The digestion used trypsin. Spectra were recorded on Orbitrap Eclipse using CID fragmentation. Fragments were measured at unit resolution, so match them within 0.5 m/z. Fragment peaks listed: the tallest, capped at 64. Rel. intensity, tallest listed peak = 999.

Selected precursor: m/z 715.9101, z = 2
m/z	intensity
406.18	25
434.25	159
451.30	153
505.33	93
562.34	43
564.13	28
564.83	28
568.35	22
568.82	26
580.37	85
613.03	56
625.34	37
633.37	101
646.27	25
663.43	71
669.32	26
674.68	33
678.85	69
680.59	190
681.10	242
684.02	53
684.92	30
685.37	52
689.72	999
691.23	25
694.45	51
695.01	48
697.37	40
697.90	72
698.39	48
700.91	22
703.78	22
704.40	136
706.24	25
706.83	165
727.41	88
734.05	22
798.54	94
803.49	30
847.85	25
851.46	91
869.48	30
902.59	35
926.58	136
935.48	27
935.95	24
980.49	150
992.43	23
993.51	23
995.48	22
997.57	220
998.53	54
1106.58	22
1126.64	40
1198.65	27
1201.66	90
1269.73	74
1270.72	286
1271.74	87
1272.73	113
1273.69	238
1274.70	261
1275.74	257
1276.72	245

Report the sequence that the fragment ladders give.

A precursor at m/z 715.9101 with charge 2+ means a neutral mass of 1429.806 Da.

y ions, from the C-terminus, starting at water plus a proton (19.018):
y1 451.30: +432.28 = K(+304.21)
y2 580.37: +129.07 = E
y3 727.41: +147.04 = F
y4 798.54: +71.13 = A
y5 869.48: +70.94 = A
y6 926.58: +57.10 = G
y7 997.57: +70.99 = A
Last y -> MH+ (whole peptide): 433.24 = E with the terminal +304.21

b ladder from the N-terminus, baseline proton = 1.007:
b1 434.25: +433.24 = E with the terminal +304.21
b2 505.33: +71.08 = A
b 633.37: +128.04 = tentatively Q, or A + G, order unknown
b 704.40: +71.03 = A
b 851.46: +147.06 = F
b 980.49: +129.03 = E
The whole peptide (MH+ - H2O) lies 432.31 above the last b ion, matching K(+304.21)

Sequence matched: [TMTpro]-EAGAAFEK[TMTpro] (theoretical mass 1429.806 Da).

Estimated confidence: 99%
Interpreted peaks:
| m/z | ion |
|---|---|
| 451.30 | y1 |
| 580.37 | y2 |
| 727.41 | y3 |
| 798.54 | y4 |
| 869.48 | y5 |
| 926.58 | y6 |
| 997.57 | y7 |
| 434.25 | b1 |
| 505.33 | b2 |
| 633.37 | b4 |
| 704.40 | b5 |
| 851.46 | b6 |
| 980.49 | b7 |
| 406.18 | a1 |
| 706.83 | precursor-H2O 2+ |
| 998.53 | y7 M+1 |